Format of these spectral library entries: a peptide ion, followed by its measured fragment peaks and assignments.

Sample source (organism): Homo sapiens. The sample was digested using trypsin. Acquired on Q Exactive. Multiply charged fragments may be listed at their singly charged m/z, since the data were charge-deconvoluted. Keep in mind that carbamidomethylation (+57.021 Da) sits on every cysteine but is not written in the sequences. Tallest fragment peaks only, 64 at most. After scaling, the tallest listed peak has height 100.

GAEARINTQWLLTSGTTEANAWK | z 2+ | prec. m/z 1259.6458
136.077 = 25%
141.104 = 7%
147.114 = 13% y1
159.093 = 21% immonium W
169.098 = 13%
216.100 = 8% int. NT
228.136 = 29% int. IN
230.115 = 15% a3
270.147 = 7%
279.100 = 16%
300.174 = 8% int. WL
301.190 = 8%
311.174 = 8% int. INT-H2O
329.183 = 15% int. INT
333.195 = 33% y2
344.159 = 14% int. NTQ
348.122 = 22%
366.132 = 14%
385.174 = 18%
404.233 = 28% y3
416.196 = 13% int. TQW
419.159 = 9%
428.232 = 8% int. QWL
439.235 = 10%
457.244 = 12% int. INTQ
518.277 = 19% y4
530.238 = 19% int. NTQW
589.314 = 19% y5
604.350 = 13%
615.327 = 8%
625.317 = 8%
626.300 = 15%
643.326 = 32%
718.358 = 9% y6
738.389 = 7%
739.383 = 17%
756.411 = 20%
819.407 = 15% y7
847.454 = 30%
850.931 = 7%
851.457 = 10%
871.423 = 7%
877.564 = 7%
920.454 = 8% y8
928.440 = 7%
946.453 = 7%
960.539 = 12%
977.475 = 44% y9
1031.573 = 8%
1064.510 = 58% y10
1147.545 = 9% y11-H2O
1165.558 = 100% y11
1189.649 = 12%
1261.627 = 7% y12-NH3
1278.642 = 95% y12
1333.698 = 23%
1391.727 = 61% y13
1448.733 = 17%
1549.779 = 8%
1577.807 = 39% y14
1717.870 = 38%
1717.886 = 12%
2034.048 = 14% y18
2073.980 = 6%
ID confidence: confident

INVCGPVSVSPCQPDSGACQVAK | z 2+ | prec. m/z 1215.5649
126.056 = 7%
129.103 = 9% y1-H2O
133.044 = 11% immonium C(cam)
136.077 = 10%
138.056 = 11%
139.958 = 4%
155.082 = 5% int. GP
168.066 = 4%
168.469 = 3%
169.135 = 12%
175.120 = 6%
178.055 = 15%
187.109 = 4% int. VS
204.089 = 4%
210.027 = 13%
214.120 = 5% int. NV
218.151 = 9% y2
226.156 = 5%
228.136 = 44% b2
266.153 = 6% int. PVS-H2O
284.162 = 4% int. PVS
289.098 = 4% int. CQ
315.114 = 9% int. CGP
317.132 = 6% int. VCG
317.222 = 4% y3
321.250 = 3%
327.205 = 18% b3
344.235 = 6%
370.575 = 3%
386.146 = 10%
386.191 = 11%
396.228 = 6%
414.185 = 16% int. VCGP
527.232 = 3% b5-NH3
561.317 = 9%
563.244 = 4%
594.289 = 4%
605.312 = 11% y5
716.273 = 8%
733.369 = 7% y7
746.820 = 11%
815.349 = 7%
820.401 = 32% y8
1014.463 = 5% y10-H2O
1032.485 = 73% y10
1034.486 = 11%
1046.509 = 4%
1135.858 = 5%
1143.522 = 6% y11-NH3
1167.067 = 8%
1200.500 = 4%
1247.112 = 8%
1247.596 = 17%
1320.584 = 5% y12
1417.634 = 100% y13
1419.619 = 11%
1487.645 = 7% y14-NH3
1504.656 = 94% y14
1603.759 = 10% y15
1690.751 = 26% y16
1886.874 = 5% y18
1943.887 = 11% y19
2128.042 = 24%
2330.118 = 11%
ID confidence: confident